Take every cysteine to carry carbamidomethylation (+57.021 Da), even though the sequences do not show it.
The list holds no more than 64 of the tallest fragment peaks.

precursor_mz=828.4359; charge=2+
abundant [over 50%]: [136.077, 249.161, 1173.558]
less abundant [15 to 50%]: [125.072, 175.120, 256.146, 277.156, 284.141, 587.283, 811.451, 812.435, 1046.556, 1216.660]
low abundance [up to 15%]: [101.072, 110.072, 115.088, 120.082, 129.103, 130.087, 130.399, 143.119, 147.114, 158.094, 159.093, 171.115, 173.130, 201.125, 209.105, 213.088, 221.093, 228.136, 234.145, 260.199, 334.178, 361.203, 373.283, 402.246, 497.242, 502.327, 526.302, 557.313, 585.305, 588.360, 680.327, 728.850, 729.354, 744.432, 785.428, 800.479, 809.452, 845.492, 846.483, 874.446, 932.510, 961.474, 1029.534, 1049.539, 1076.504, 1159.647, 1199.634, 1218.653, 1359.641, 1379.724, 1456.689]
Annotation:
| m/z | ion |
|---|---|
| 147.11 | y1 +K |
| 260.20 | y2 +L |
| 373.28 | y3 +I |
| 502.33 | y4 +E |
| 744.43 | y6 +NQ |
| 932.51 | y8 +ST |
| 1046.56 | y9 +N |
| 1159.65 | y10 +L |
| 1216.66 | y11 +G |
| 1379.72 | y12 +Y |
| 277.16 | b2 +YL |
| 497.24 | b4 +YG |
| 129.10 | y1-H2O |
| 130.09 | y1-NH3 |
| 1029.53 | y9-NH3 |
| 1199.63 | y11-NH3 |
| 249.16 | a2 |
| 143.12 | internal GL-CO |
| 171.12 | internal GL |
| 221.09 | internal YG |
| 228.14 | internal LN |
| 334.18 | internal LYG |
| 101.07 | imm. Q |
| 136.08 | imm. Y |
Likeliest peptide: YLYGLNSTNQEILK
Probability correct: 0.90
PTMs: none
Monoisotopic mass: 1654.8566 Da
Mass error: +0.4 ppm
Protein match: Importin-alpha export receptor (CAALFM_C107690CA, A0A1D8PE78)
Species: Candida albicans
Measured neutral mass: 1654.857 Da

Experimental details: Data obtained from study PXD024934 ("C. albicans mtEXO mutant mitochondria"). The analysed material came from Candida albicans. Sample details: material: isolated mitochondria; extract: FASP trypsin digest. Digestion was done with trypsin. Fragmentation: HCD; instrument: LTQ Orbitrap Elite.